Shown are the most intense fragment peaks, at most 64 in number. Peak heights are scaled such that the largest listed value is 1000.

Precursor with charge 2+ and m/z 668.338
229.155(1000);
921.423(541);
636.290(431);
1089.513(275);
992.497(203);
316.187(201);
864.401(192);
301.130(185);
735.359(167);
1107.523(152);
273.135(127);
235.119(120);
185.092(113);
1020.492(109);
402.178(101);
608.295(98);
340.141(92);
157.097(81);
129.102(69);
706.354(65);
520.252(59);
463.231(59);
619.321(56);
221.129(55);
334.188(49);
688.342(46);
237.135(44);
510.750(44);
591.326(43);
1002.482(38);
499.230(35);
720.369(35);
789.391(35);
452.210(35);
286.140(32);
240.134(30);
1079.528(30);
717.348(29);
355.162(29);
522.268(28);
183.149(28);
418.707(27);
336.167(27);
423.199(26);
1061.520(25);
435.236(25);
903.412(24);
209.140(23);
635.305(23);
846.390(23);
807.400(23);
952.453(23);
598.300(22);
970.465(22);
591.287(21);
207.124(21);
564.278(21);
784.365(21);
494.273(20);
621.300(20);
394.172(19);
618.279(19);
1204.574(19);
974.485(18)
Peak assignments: y2+ +PL = 229.16, y3+ +S = 316.19, b2+ +HY = 301.13, b3+ +T = 402.18, b4+ +P = 499.23, b5+ +H = 636.29, b6+ +V = 735.36, b7+ +E = 864.40, b8+ +G = 921.42, b9+ +V = 1020.49, b9++ = 510.75, b10+ +S = 1107.52, b11+ +P = 1204.57, b5-H2O+ = 618.28, b6-H2O+ = 717.35, b7-H2O+ = 846.39, b8-H2O+ = 903.41, b8-H2O++ = 452.21, b9-H2O+ = 1002.48, b10-H2O+ = 1089.51, a2+ = 273.14, a5+ = 608.30, a9+ = 992.50, a10+ = 1079.53, internal-GV-CO = 129.10, internal-GV = 157.10, internal-SP = 185.09, internal-PH-CO = 207.12, internal-HV-CO = 209.14, internal-PH = 235.12, internal-HV = 237.14, internal-VEG = 286.14, internal-PHV = 334.19, internal-TPH = 336.17, internal-HVEG = 423.20, internal-TPHV = 435.24, internal-PHVE = 463.23, internal-PHVEG = 520.25, internal-PHVEGV = 619.32
ID: HYTPHVEGVSPL (prob. 0.99)
Bonds covered: 10 of 11; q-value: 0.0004; Measured neutral mass: 1334.661 Da; Cleavage: one end was not made by the enzyme; Residues the ladder does not order: H1-Y2

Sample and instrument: In terms of species, the sample is from Caenorhabditis elegans. Sample conditions: strain: syp-4::ha(ie29); gfp::cosa-1(meIs8); genotype: HA-tagged SYP-4, GFP-tagged COSA-1; material: meiotic nuclei from germline; time: young adult (48 hours after L1); medium: peptone-enriched nematode growth medium with E. coli OP50; treatment: bait: anti-HA antibody (SYP-4::HA); extract: anti-HA immunoprecipitation, in-gel digestion. Enzyme used for proteolysis: chymotrypsin.